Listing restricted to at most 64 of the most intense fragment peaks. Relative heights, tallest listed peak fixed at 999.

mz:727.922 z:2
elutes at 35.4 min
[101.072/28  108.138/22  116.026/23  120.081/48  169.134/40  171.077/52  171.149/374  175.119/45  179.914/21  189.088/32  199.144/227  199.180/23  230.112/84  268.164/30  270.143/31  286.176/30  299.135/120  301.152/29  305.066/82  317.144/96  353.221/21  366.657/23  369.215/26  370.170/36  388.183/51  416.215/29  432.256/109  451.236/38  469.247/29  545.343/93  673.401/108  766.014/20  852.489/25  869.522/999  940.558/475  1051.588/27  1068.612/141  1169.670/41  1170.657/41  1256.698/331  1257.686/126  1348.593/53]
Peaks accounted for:
| m/z | ion |
|---|---|
| 175.119 | y1 |
| 432.256 | y4 |
| 545.343 | y5 |
| 673.401 | y6 |
| 869.522 | y8 |
| 940.558 | y9 |
| 1068.612 | y10 |
| 1169.670 | y11 |
| 1256.698 | y12 |
| 199.144 | b2 |
| 286.176 | b3 |
| 852.489 | y8-NH3 |
| 1051.588 | y10-NH3 |
| 268.164 | b3-H2O |
| 369.215 | b4-H2O |
| 171.149 | a2 |
| 171.077 | int. ST-H2O |
| 189.088 | int. ST |
| 230.112 | int. TQ |
| 299.135 | int. STQ-H2O |
| 301.152 | int. TQA |
| 317.144 | int. STQ |
| 388.183 | int. STQA |
| 416.215 | int. VSTQ |
| 101.072 | imm(Q) |
Top candidate: VVSTQAPVQLGSLR
Reliability: very high
Formula: C63H111N19O20
Share of listed intensity explained: 84%
Backbone bonds with an ion: 9 of 13
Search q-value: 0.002
Stretches of unproven order: P7-V8, G11-L13

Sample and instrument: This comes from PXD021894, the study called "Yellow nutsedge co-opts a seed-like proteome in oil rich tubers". Sample details: organism: Cyperus esculentus var. sativus. Enzyme used for proteolysis: trypsin. Measured on Q Exactive HF (HCD).